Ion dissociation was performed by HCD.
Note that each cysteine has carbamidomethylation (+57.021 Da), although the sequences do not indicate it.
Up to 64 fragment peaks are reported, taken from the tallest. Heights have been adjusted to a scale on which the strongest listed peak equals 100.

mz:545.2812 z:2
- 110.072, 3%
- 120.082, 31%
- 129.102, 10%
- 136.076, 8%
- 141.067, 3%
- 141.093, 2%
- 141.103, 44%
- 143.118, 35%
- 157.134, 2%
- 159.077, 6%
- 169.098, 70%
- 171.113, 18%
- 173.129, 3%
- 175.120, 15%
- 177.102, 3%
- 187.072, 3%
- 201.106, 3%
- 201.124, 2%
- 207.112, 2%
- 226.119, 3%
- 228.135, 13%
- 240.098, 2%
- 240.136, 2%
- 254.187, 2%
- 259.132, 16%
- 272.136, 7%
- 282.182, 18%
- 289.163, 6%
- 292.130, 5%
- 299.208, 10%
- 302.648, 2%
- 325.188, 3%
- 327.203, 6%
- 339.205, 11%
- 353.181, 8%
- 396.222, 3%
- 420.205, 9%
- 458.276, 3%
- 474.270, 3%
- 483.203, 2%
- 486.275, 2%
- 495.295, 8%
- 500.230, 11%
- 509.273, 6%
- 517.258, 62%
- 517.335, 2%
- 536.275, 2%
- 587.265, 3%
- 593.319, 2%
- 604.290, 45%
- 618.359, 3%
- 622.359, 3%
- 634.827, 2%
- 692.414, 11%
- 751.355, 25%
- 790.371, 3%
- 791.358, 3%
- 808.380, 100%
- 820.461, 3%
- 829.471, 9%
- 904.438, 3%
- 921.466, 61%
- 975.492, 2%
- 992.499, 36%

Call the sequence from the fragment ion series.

Neutral mass 1088.548 Da (precursor m/z 545.2812, 2+).

y ladder, read from the C-terminal end, beginning with water plus a proton (19.018):
y1 175.120: +156.102 = R
y2 289.163: +114.043 = N
y3 420.205: +131.042 = M
y4 517.258: +97.053 = P
y5 604.290: +87.032 = S
y6 751.355: +147.065 = F
y7 808.380: +57.025 = G
y8 921.466: +113.086 = L/I
y9 992.499: +71.033 = A
Between the last y ion and the whole peptide (MH+): 97.06 = P

From the N-terminus, the b series, with one proton (1.007) as its origin:
b2 169.098: +168.091 = a mass that would fit A + P
b3 282.182: +113.084 = L/I
b4 339.205: +57.023 = G
b5 486.275: +147.070 = F

matched_peptide = PALGFSPMNR; calculated_mass = 1088.544 Da. Telling L from I takes more than these masses.

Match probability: 99%
Fragment ions: [(175.120, "y(1)"), (289.163, "y(2)"), (420.205, "y(3)"), (517.258, "y(4)"), (604.290, "y(5)"), (302.648, "y(5)++"), (751.355, "y(6)"), (808.380, "y(7)"), (921.466, "y(8)"), (992.499, "y(9)"), (169.098, "b(2)"), (282.182, "b(3)"), (339.205, "b(4)"), (486.275, "b(5)"), (272.136, "y(2)-NH3"), (500.230, "y(4)-NH3"), (587.265, "y(5)-NH3"), (790.371, "y(7)-H2O"), (791.358, "y(7)-NH3"), (904.438, "y(8)-NH3"), (141.103, "a(2)"), (254.187, "a(3)"), (458.276, "a(5)"), (536.275, "precursor-H2O++"), (143.118, "internal-LG-CO"), (171.113, "internal-LG"), (292.130, "internal-GFS"), (120.082, "imm(F)")]